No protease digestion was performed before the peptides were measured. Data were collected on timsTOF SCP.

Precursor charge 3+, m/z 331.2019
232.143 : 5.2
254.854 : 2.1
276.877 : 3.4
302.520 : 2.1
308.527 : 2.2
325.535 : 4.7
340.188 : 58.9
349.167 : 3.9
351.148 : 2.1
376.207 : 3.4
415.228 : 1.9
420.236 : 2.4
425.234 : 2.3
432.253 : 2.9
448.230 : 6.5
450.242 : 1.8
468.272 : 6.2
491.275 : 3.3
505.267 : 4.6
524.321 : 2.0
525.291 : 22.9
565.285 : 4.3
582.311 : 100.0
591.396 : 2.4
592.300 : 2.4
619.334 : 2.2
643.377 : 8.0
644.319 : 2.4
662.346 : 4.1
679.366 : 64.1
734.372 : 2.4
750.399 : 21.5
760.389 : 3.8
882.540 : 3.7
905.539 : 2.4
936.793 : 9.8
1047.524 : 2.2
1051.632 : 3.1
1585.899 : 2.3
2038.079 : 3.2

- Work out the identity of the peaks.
    232.143 y2
  340.188 y7(2+)
  349.167 internal-PGGH
  432.253 y9(2+)
  448.230 internal-PGGHV
  468.272 y4
  524.321 b6
  525.291 y5
  565.285 y6-17
  582.311 y6
  643.377 b7-18
  662.346 y7-17
  679.366 y7
  750.399 y8

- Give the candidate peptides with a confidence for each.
    KLAPGGHVGR	near certain, 99%